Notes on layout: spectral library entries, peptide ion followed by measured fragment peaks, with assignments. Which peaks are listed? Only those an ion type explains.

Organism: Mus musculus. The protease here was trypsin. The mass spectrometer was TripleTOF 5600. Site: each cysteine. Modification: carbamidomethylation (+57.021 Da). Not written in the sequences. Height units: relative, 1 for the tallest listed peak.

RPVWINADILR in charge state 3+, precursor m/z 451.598
m/z: 288.205; Int: 0.19 y2
m/z: 351.205; Int: 0.10 y6 2+
m/z: 353.234; Int: 0.14 b3
m/z: 401.295; Int: 0.53 y3
m/z: 516.312; Int: 0.57 y4
m/z: 539.309; Int: 1.00 b4
m/z: 587.349; Int: 0.48 y5
m/z: 652.396; Int: 0.19 b5
m/z: 684.377; Int: 0.48 y6-NH3
m/z: 701.401; Int: 0.71 y6
m/z: 766.422; Int: 0.19 b6
m/z: 814.466; Int: 0.10 y7
Est. probability: 99%

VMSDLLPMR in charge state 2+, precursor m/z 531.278
m/z: 203.121; Int: 0.08 a2
m/z: 231.115; Int: 0.13 b2
m/z: 316.148; Int: 0.08 int(SDL)
m/z: 403.210; Int: 0.21 y3
m/z: 516.299; Int: 0.21 y4
m/z: 528.240; Int: 0.08 b5-H2O
m/z: 629.389; Int: 0.25 y5
m/z: 744.404; Int: 0.22 y6
m/z: 831.426; Int: 1.00 y7
Est. probability: 99%

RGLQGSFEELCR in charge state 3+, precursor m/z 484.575
m/z: 327.220; Int: 0.20 b3
m/z: 335.150; Int: 0.26 y2
m/z: 448.236; Int: 0.29 y3
m/z: 495.263; Int: 0.11 b5-NH3
m/z: 512.297; Int: 0.49 b5
m/z: 577.272; Int: 0.71 y4
m/z: 581.306; Int: 0.49 b6-H2O
m/z: 599.321; Int: 0.58 b6
m/z: 688.313; Int: 0.39 y5-H2O
m/z: 706.315; Int: 1.00 y5
m/z: 718.399; Int: 0.36 a7
m/z: 746.383; Int: 0.23 b7
m/z: 853.383; Int: 0.65 y6
Est. probability: 99%